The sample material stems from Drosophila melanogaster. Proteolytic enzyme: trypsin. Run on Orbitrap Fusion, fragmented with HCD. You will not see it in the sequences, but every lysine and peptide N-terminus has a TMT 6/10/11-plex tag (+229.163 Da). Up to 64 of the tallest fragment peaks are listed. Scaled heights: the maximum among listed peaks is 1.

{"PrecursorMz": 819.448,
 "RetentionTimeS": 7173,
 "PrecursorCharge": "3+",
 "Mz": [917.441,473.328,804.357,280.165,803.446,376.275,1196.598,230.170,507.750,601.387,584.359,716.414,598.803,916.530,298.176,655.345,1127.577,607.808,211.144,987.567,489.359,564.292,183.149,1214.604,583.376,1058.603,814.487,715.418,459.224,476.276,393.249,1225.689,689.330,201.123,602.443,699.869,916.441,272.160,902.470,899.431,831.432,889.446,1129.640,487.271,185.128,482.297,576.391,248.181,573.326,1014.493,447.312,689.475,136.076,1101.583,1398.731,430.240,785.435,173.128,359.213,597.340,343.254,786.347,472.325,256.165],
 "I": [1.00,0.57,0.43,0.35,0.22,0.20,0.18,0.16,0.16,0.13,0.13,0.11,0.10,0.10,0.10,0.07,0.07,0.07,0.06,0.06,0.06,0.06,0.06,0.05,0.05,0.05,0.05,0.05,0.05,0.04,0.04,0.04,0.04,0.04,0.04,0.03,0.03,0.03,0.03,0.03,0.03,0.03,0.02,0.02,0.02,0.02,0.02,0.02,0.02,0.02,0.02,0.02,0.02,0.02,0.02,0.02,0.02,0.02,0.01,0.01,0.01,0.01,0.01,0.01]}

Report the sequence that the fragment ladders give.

The precursor appears at m/z 819.448 with charge 3+; its neutral mass is 2455.322 Da.

y-ion series, C-terminus onward, starting at 19.018 (water plus a proton):
y1 376.275: +357.257 = K(+229.16)
y2 473.328: +97.053 = P
y3 601.387: +128.059 = Q
y4 716.414: +115.027 = D
y5 803.446: +87.032 = S
y6 916.530: +113.084 = L/I
y7 987.567: +71.037 = A
y8 1058.603: +71.036 = A
y9 1129.640: +71.037 = A
Remainder from the last y ion to MH+: 1326.69 = a gap, left open

b series (read from the N-terminus; start 1.007, a proton):
b1 359.213: +358.206 = E with the terminal +229.16
b2 487.271: +128.058 = Q
b4 689.330: +202.059 = maybe A + M, or C + V, or D + S; order not shown
b5 804.357: +115.027 = D
b6 917.441: +113.084 = L/I
b7 1014.493: +97.052 = P
b8 1127.577: +113.084 = L/I
b9 1214.604: +87.027 = S
b11 1398.731: +184.127 = maybe A + L/I; order not shown

Between the cleavages of b 1214.604 and y 1129.640, by the precursor mass: 113.09 = L/I

These steps get as far as EQ<gap 202.059>DLPLSLAAALSDQPK, leaving the gaps open. L = Leu or Ile.

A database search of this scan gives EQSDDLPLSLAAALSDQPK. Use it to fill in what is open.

SD weighs 202.059, for the gap of 202.059.
The whole peptide comes to 2455.321 Da, against 2455.322 measured.

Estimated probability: 0.99
Ion assignments:
173.13 → internal LS-CO
183.15 → internal LP-CO
185.13 → internal LA
201.12 → internal LS
211.14 → internal LP
230.17 → tag ion
256.17 → internal LAA
272.16 → internal SLA
280.17 → internal PLS-H2O
298.18 → internal PLS
359.21 → b(1)
376.28 → y(1)
473.33 → y(2)
482.30 → internal PLSLA
487.27 → b(2)
583.38 → y(3)-H2O
584.36 → y(3)-NH3
601.39 → y(3)
689.33 → b(4)
716.41 → y(4)
785.44 → y(5)-H2O
786.35 → b(5)-H2O
803.45 → y(5)
804.36 → b(5)
889.45 → a(6)
899.43 → b(6)-H2O
916.53 → y(6)
917.44 → b(6)
987.57 → y(7)
1014.49 → b(7)
1058.60 → y(8)
1127.58 → b(8)
1129.64 → y(9)
1196.60 → b(9)-H2O
1214.60 → b(9)
1225.69 → y(10)-NH3
1398.73 → b(11)